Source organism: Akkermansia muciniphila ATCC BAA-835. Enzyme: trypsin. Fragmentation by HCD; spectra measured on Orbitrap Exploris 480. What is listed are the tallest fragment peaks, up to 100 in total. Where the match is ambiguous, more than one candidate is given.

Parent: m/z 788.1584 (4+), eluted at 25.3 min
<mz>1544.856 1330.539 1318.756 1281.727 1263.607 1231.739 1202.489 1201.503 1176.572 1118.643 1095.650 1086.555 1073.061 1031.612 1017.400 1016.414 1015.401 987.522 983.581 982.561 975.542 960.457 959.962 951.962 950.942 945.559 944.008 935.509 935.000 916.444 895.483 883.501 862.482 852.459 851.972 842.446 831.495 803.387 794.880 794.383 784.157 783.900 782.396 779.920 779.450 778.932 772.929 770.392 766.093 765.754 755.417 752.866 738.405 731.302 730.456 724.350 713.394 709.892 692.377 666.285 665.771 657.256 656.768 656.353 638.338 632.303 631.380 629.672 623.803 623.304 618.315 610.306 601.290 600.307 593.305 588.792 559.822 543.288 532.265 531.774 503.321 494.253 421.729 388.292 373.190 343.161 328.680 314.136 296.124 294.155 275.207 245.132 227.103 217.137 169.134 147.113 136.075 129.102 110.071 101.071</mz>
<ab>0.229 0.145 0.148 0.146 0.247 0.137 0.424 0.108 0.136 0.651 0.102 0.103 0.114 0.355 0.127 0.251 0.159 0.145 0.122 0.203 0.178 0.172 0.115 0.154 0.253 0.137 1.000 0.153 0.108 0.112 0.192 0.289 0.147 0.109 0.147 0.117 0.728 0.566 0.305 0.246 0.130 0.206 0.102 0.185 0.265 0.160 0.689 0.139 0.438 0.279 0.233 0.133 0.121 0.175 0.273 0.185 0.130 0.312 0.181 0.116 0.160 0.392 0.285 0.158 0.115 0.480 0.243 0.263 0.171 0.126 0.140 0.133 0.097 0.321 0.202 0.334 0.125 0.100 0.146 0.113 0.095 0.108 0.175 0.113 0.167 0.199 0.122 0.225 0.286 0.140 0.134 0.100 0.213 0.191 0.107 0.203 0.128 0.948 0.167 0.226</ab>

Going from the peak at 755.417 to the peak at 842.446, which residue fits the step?
That is a gap of 87.029, so it matches serine (S) (residue mass 87.032).

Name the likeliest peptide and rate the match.
KVAYGHVSYGNSPSGTPESLSSLTVQDIKK
Est. probability: 99%

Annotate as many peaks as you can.
y18++ 944.008
y1-H2O 129.102
y7 831.495
y14++ 772.929
y10 1118.643
b16++ 803.387
b12++ 632.303
y9 1031.612
b11++ 588.792
b16-NH3++ 794.880
int. PES-H2O 296.124
y6 730.456
y18+++ 629.672
b19-H2O++ 950.942
b12 1263.607
b16-H2O++ 794.383
y5 631.380
b7 755.417
y14 1544.856
imm. Q 101.071
int. PES 314.136
int. PE 227.103
parent-NH3++++ 783.900
y1 147.113
int. VQD 343.161
y17++ 895.483
b14++ 724.350
b8++ 421.729
b19++ iso1 960.457
b12-NH3++ 623.803
imm. H 110.071
b6 656.353
y18-NH3++ 935.509
y12 1318.756
y16++ 851.972
y19++ 987.522
int. GHV 294.155
y11 1231.739
b11 1176.572
y2 275.207
b15++ 752.866
parent-NH3++++ iso1 784.157
imm. Y 136.075
b12-H2O++ 623.304
y10++ 559.822
b6++ 328.680
b7-NH3 738.405
b8 842.446
b6-H2O 638.338
b19++ 959.962
y21++ 1073.061
y3 388.292
b10++ 531.774
b18++ 916.444
b9-H2O++ 494.253
y18-H2O++ 935.000
y4 503.321

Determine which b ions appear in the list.
b6, b7, b8, b10, b11, b12, b14, b15, b16, b18 and b19.